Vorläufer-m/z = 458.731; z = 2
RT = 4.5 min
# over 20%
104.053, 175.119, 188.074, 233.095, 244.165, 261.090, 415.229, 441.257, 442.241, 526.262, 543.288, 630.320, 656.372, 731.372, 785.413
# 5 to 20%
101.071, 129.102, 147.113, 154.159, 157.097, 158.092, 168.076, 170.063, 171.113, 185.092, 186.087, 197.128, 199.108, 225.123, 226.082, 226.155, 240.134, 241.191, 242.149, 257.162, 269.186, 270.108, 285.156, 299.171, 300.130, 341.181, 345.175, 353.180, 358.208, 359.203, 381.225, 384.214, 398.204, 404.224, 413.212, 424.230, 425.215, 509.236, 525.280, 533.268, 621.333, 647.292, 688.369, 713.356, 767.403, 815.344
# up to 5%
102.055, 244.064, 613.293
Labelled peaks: 147.113 is y1 +K, 244.165 is y2 +P, 358.208 is y3 +N, 415.229 is y4 +G, 543.288 is y5 +Q, 656.372 is y6 +I, 785.413 is y7 +E, 261.090 is b2 +ME, 129.102 is y1-H2O, 226.155 is y2-H2O, 341.181 is y3-NH3, 398.204 is y4-NH3, 526.262 is y5-NH3, 767.403 is y7-H2O, 233.095 is a2, 158.092 is int(QG-CO), 186.087 is int(QG), 242.149 is int(IQ), 299.171 is int(IQG), 300.130 is int(QGN), 413.212 is int(IQGN), 101.071 is immonium Q, 102.055 is immonium E, 104.053 is immonium M
First choice: MEIQGNPK - 0.99
PTMs: none
Explained intensity: 55%
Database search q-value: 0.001
Measured neutral mass: 915.447 Da
Order not shown by the fragments: none

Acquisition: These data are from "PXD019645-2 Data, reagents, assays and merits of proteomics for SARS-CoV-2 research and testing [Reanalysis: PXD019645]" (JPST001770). The digest was prepared with trypsin. These spectra were measured on Orbitrap Fusion Lumos.